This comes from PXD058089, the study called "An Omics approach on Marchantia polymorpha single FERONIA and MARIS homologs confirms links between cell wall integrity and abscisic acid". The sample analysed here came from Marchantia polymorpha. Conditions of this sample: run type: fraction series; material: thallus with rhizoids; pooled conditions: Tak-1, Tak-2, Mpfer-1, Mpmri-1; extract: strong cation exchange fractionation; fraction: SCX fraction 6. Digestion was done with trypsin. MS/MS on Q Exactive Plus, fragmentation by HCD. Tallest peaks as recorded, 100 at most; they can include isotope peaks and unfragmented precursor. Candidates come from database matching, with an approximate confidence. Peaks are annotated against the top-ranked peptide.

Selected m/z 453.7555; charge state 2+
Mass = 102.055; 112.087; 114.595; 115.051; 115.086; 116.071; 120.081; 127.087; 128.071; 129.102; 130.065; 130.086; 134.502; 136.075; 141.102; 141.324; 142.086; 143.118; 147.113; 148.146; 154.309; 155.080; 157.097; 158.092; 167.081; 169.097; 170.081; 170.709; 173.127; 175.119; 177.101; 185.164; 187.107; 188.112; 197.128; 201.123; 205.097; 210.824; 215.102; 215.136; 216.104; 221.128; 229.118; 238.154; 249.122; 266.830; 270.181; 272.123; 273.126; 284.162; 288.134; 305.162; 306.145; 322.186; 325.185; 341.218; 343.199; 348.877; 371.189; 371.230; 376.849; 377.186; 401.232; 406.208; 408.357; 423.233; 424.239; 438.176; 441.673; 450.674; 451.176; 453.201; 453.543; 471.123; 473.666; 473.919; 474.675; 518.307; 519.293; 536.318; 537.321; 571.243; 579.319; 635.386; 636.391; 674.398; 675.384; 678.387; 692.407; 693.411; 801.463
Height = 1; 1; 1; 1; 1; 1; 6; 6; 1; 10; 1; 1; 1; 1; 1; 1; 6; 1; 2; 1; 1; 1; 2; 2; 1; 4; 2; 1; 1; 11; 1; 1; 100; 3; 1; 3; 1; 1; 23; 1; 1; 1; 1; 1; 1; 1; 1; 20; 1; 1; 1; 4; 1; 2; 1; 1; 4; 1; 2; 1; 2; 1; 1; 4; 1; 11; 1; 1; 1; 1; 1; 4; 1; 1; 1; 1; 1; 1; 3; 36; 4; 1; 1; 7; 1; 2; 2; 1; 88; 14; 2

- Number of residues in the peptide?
  Residues: 8.

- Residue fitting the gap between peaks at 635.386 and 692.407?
  For a gap of 57.021, the match is glycine (G), with residue mass 57.021.

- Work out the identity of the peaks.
  175.119 is y1 +R | 322.186 is y2 +F | 423.233 is y3 +T | 536.318 is y4 +L | 635.386 is y5 +V | 692.407 is y6 +G | 215.102 is b2 +DV | 272.123 is b3 +G | 371.189 is b4 +V | 158.092 is y1-NH3 | 305.162 is y2-NH3 | 406.208 is y3-NH3 | 518.307 is y4-H2O | 519.293 is y4-NH3 | 674.398 is y6-H2O | 675.384 is y6-NH3 | 187.107 is a2 | 343.199 is a4 | 129.102 is internal VG-CO | 157.097 is internal VG | 221.128 is internal TF-CO | 249.122 is internal TF | 270.181 is internal GVL | 371.230 is internal GVLT | 112.087 is imm. R-NH3 | 120.081 is imm. F | 188.112 is a2 13C | 216.104 is b2 13C | 273.126 is b3 13C | 424.239 is y3 13C | 537.321 is y4 13C | 636.391 is y5 13C | 693.411 is y6 13C

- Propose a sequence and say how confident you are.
  DVGVLTFR (confident, 99%)

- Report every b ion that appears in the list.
  b2, b3 and b4.

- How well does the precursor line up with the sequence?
  The mass error is -0.7 ppm, as the calculated m/z is 453.7558.